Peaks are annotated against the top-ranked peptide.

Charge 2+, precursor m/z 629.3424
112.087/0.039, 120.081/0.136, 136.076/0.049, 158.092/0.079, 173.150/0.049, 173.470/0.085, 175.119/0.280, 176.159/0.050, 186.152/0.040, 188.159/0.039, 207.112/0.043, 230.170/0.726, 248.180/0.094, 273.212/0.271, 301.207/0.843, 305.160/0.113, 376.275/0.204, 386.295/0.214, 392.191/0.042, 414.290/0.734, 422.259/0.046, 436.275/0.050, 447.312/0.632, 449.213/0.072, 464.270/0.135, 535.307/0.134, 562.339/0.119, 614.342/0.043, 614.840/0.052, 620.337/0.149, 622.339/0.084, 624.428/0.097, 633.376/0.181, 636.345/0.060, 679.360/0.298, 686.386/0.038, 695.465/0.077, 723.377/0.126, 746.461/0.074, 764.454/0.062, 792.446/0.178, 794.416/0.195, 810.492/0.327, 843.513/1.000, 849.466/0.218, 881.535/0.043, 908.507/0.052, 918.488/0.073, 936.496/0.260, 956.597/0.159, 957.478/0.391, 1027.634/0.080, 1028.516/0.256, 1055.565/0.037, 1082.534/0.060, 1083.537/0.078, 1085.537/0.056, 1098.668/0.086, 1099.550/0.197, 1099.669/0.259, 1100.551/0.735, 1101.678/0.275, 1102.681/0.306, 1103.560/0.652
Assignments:
112.087	immonium R-NH3
120.081	immonium F
136.076	immonium Y
158.092	y1-NH3
175.119	y1
230.170	whole tag
273.212	a1
301.207	b1
305.160	y2-NH3
392.191	y3-NH3
436.275	a2
449.213	y4-NH3
464.270	b2
535.307	b3
620.337	precursor-H2O²⁺
622.339	b4
636.345	y6
679.360	b5
723.377	y7
764.454	a6
792.446	b6
794.416	y8
849.466	b7
908.507	a8
918.488	b8-H2O
936.496	b8
957.478	y9
Proposed sequence: (tmt)-AYASGLGSFR
How sure: 99%
Modifications: a TMT 6/10/11-plex tag on the N-terminus
Molecular formula: C54[13C]4H89N14[15N]O16
Monoisotopic mass: 1256.6716 Da
Intensity explained: 40%
Bond coverage: 9 of 9
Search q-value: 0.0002
Species: Chaetomium thermophilum
Neutral mass: 1256.670 Da

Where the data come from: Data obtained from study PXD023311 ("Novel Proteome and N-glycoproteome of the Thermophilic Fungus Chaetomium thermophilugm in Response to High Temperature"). Organism of origin: Thermochaetoides thermophila. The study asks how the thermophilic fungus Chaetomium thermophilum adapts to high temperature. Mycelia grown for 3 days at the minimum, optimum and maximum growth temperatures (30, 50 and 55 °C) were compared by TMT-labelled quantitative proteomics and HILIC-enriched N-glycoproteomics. Sample details: strain: CGMCC 3.17990; material: mycelium; medium: CCM medium; time: 3 days growth; temperature: 30, 50 and 55 °C mixed in one TMT set; fraction: 9. The sample was digested using trypsin. Measured on Q Exactive Plus (HCD).